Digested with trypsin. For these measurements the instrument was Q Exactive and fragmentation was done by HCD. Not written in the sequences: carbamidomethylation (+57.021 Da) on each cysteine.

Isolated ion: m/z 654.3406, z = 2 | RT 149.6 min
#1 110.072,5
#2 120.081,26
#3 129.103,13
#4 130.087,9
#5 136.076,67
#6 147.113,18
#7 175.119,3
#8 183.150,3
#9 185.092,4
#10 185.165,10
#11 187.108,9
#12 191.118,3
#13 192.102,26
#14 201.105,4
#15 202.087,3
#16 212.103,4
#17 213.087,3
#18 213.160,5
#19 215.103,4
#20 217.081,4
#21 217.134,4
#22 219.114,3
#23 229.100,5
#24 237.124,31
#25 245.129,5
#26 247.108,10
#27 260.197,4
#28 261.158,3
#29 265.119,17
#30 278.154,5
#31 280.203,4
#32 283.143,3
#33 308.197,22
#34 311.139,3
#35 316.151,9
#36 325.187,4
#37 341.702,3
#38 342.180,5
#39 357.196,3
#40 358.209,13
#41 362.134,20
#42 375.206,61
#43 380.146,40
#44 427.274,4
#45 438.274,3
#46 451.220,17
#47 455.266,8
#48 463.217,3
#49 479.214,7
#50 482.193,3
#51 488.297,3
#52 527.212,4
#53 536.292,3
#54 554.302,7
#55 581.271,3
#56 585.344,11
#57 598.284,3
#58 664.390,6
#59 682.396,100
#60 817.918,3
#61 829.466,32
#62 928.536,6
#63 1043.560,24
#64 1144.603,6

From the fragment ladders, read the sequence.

Charge 2+ and m/z 654.3406 put the neutral mass of the precursor at 1306.667 Da.

y series | from C-terminus | start H2O + H+ (19.018):
y1 147.113: +128.095 = K
y2 278.154: +131.041 = M
y3 375.206: +97.052 = P
y5 585.344: +210.138 = a gap that could be L/I + P
y6 682.396: +97.052 = P
y7 829.466: +147.070 = F
y8 928.536: +99.070 = V
y9 1043.560: +115.024 = D
y10 1144.603: +101.043 = T
From the end of the y ladder to the whole peptide (MH+): 163.07 = Y

The b series goes from the N-terminus, and its starting value is a proton (1.007):
b2 265.119: +264.112 = a gap that could be T + Y
b3 380.146: +115.027 = D
b4 479.214: +99.068 = V

Putting the steps together: YTDVFP(210.138 Da)PMK. This is not a full sequence.

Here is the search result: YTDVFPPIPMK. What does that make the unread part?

- PI: calculated 210.137, observed 210.138
Peptide mass: 1306.663 Da (calculated).

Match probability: 99%
Annotated peaks: 147.113 (y1) | 278.154 (y2) | 375.206 (y3) | 585.344 (y5) | 682.396 (y6) | 341.702 (y6^2) | 829.466 (y7) | 928.536 (y8) | 1043.560 (y9) | 1144.603 (y10) | 265.119 (b2) | 380.146 (b3) | 479.214 (b4) | 129.103 (y1-H2O) | 130.087 (y1-NH3) | 357.196 (y3-H2O) | 247.108 (b2-H2O) | 362.134 (b3-H2O) | 237.124 (a2) | 451.220 (a4) | 187.108 (internal DV-CO) | 201.105 (internal PM-CO) | 215.103 (internal DV) | 217.081 (internal TD) | 217.134 (internal FP-CO) | 229.100 (internal PM) | 245.129 (internal FP) | 308.197 (internal PPI) | 316.151 (internal TDV) | 342.180 (internal FPP) | 455.266 (internal FPPI) | 463.217 (internal TDVF) | 536.292 (internal PPIPM) | 120.081 (Imm-F) | 136.076 (Imm-Y)